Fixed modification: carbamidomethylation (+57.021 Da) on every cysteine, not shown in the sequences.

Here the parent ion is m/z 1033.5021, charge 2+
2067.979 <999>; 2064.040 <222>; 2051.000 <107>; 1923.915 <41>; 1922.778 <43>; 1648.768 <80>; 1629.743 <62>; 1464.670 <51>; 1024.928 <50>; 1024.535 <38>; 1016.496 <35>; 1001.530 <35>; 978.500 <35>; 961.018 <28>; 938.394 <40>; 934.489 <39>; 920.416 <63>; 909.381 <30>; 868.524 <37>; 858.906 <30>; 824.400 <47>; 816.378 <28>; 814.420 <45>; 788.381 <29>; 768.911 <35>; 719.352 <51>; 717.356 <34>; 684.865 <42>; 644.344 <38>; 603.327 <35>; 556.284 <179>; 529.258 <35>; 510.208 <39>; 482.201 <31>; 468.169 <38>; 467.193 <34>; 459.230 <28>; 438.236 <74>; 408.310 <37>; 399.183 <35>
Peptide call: AAYLHYSNISASADQALDR (confidence 90%)
Modifications: none; Molecular formula: C89H136N26O31; Error: +1.5 ppm; Intensity explained: 20%; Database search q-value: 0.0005; Protein match: Tensin-1 (Tns1, E9Q0S6); Residues: 296-314; Organism: Mus musculus; Measured neutral mass: 2064.990 Da; Order taken from the database: Y3-L4, S7-N8, I9-S12, Q15-R19
Peak assignments:
mz,ion
556.284,b5
717.356,y6
719.352,b6
788.381,y7
824.400,y15^2+
920.416,b8
1016.496,b9-17
1464.670,b14
1629.743,y15-18
1923.915,y17

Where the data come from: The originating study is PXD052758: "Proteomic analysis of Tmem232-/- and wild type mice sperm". Species: Mus musculus. Recorded for this sample: material: sperm from caudal epididymis; time: 8 weeks old; multiplexed genotypes: Tmem232 knockout and wild type. The proteins were cleaved with trypsin. The instrument in this experiment was timsTOF Pro. Note that fragments of known charge are reported as if singly charged.